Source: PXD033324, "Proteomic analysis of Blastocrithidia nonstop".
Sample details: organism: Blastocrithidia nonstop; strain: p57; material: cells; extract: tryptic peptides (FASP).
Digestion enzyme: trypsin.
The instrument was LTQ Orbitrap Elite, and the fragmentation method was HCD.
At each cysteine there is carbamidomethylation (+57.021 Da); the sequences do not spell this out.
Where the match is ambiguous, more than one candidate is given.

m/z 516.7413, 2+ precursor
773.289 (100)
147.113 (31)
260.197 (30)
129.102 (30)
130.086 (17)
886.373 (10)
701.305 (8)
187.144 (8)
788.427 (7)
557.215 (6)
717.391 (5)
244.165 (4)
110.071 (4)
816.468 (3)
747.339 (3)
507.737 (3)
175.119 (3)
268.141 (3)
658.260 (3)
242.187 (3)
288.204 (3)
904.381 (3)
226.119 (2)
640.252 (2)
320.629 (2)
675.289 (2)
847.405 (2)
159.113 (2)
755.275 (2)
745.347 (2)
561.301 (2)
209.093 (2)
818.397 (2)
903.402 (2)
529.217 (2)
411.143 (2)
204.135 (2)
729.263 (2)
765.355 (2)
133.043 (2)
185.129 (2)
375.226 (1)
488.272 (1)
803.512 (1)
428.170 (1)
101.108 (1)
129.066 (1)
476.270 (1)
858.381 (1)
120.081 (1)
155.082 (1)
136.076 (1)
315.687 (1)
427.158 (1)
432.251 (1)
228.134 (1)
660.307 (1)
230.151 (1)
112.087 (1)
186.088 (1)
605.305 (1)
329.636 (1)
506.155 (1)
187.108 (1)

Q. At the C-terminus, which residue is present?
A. Lysine, symbol K.

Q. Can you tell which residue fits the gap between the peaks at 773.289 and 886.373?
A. The gap is 113.084, which matches leucine or isoleucine (L/I), residue mass 113.084.

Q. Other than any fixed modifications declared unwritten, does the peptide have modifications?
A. Yes. The peptide carries the following: cyclisation to pyroglutamate on the N-terminus.

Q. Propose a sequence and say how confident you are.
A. [-17.0265]-QRCETDLK 99%

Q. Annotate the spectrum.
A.
imm K: 101.11
imm R-17: 112.09
y1-18: 129.10
y1-17: 130.09
imm C(cam): 133.04
y1: 147.11
y2-18: 242.19
y2: 260.20
b2: 268.14
b5-18^2: 320.63
b5^2: 329.64
y3: 375.23
b3-17: 411.14
b3: 428.17
y4: 476.27
internal CETD: 506.16
parent-18^2: 507.74
a4: 529.22
b4: 557.22
y5: 605.31
b5-18: 640.25
b5: 658.26
y6-18: 747.34
b6-18: 755.28
y6: 765.36
b6: 773.29
a7: 858.38
b7: 886.37

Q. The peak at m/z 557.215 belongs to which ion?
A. The peak at m/z 557.215 is the ion b4, which here means the first 4 residues (QRCE), charge 1+.

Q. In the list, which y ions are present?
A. y1, y2, y3, y4, y5 and y6.

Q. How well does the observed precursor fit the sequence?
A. Since the calculated m/z is 516.7426, the error works out to -2.5 ppm.

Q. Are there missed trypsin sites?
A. 1; cleavage was missed after R2.